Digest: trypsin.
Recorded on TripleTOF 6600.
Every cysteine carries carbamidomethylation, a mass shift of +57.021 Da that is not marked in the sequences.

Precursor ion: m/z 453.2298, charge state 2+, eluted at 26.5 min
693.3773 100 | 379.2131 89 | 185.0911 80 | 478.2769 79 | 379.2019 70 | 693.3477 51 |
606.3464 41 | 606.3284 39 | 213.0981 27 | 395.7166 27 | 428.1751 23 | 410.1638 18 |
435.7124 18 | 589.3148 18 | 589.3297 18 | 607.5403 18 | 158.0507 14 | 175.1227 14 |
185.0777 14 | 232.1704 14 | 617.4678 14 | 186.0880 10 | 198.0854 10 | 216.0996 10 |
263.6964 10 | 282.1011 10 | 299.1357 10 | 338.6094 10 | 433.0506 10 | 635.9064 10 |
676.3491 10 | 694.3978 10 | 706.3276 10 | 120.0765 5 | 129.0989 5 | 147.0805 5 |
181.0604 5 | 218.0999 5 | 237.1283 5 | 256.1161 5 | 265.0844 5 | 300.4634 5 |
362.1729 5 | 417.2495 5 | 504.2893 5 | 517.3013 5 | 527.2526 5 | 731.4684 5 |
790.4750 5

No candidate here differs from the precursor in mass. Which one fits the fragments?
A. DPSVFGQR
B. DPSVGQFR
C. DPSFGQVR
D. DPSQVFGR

D. b and y ions that find a matching peak: 4 for A, 4 for B, 4 for C and 8 for D.

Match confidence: 99%
Peak assignments: [(175.1227, "y1"), (379.2131, "y3"), (478.2769, "y4"), (606.3284, "y5"), (693.3773, "y6"), (395.7166, "y7^2"), (428.1751, "b4"), (527.2526, "b5"), (362.1729, "y3-17"), (589.3148, "y5-17"), (676.3491, "y6-17"), (282.1011, "b3-18"), (410.1638, "b4-18"), (185.0911, "a2"), (198.0854, "int. SQ-18"), (216.0996, "int. SQ")]